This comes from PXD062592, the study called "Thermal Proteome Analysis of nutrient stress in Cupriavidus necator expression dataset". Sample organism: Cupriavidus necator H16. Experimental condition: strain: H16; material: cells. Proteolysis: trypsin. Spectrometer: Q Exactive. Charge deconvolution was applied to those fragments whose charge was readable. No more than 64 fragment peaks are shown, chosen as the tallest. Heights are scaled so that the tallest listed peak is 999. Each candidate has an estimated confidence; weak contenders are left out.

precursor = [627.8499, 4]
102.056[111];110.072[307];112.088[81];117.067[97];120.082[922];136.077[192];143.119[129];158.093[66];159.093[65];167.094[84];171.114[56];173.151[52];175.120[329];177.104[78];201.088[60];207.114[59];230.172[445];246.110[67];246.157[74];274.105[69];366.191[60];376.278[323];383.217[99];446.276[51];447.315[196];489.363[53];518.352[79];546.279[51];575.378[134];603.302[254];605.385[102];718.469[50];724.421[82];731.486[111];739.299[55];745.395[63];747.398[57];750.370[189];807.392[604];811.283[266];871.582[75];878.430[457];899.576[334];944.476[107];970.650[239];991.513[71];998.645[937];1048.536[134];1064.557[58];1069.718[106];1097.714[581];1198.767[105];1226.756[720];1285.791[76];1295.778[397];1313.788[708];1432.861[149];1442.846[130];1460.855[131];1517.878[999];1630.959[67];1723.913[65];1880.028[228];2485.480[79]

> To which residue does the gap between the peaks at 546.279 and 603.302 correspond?
The distance between the peaks is 57.023, which fits the residue mass of glycine (G), 57.021.

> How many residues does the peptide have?
20 residues long.

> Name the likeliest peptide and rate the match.
[TMT6plex]-SGK[TMT6plex]PAVVESFGLAGFGYHAR
Est. probability: 99%
Other possibilities: none found

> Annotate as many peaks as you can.
102.056 (Imm-E), 110.072 (Imm-H), 112.088 (Imm-R-17), 120.082 (Imm-F), 136.077 (Imm-Y), 143.119 (internal-AV-28), 158.093 (y1-17), 171.114 (internal-AV), 175.120 (y1), 230.172 (intact tag), 246.157 (y2), 366.191 (y3-17), 383.217 (y3), 546.279 (y4), 603.302 (y5), 731.486 (b3), 750.370 (y6), 807.392 (y7), 871.582 (a5), 878.430 (y8), 899.576 (b5), 970.650 (a6), 991.513 (y9), 998.645 (b6), 1048.536 (y10), 1069.718 (a7), 1097.714 (b7), 1198.767 (a8), 1226.756 (b8), 1285.791 (a9), 1295.778 (b9-18), 1313.788 (b9), 1432.861 (a10), 1442.846 (b10-18), 1460.855 (b10), 1517.878 (b11), 1630.959 (b12)